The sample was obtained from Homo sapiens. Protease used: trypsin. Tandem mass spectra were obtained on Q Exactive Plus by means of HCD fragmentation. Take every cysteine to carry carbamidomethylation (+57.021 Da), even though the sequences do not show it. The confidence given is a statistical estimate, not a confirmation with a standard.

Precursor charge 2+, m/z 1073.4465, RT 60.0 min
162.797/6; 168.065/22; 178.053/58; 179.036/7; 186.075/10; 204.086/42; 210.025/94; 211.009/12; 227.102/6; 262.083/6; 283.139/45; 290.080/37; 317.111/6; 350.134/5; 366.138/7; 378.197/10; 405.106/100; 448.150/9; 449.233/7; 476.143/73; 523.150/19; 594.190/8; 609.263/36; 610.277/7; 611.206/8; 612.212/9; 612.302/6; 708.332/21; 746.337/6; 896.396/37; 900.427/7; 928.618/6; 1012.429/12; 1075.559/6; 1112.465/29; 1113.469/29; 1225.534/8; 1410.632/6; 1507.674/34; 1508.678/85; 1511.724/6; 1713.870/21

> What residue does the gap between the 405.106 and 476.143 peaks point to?
It works out to 71.037, which fits alanine (A) (residue mass 71.037).

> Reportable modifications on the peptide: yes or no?
No modification to report.

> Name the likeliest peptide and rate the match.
{"CEDAYPGQITDGMVCAGSSK": 0.99}

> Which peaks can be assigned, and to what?
378.197 (y4) | 449.233 (y5) | 609.263 (y6) | 708.332 (y7) | 896.396 (y9) | 1112.465 (y11) | 1410.632 (y14) | 1507.674 (y15) | 290.080 (b2) | 405.106 (b3) | 476.143 (b4) | 262.083 (a2) | 448.150 (a4) | 283.139 (internal-PGQ) | 350.134 (internal-DAY) | 1113.469 (y11 iso1)

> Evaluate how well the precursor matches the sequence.
theoretical_mz=1073.4479; error=-1.3 ppm.

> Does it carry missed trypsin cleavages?
Count: 0.

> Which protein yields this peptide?
Kallikrein-8 (KLK8, O60259), residues 184 to 203.

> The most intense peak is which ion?
The peak at m/z 405.106 belongs to b3, i.e. the first 3 residues (CED), charge 1+.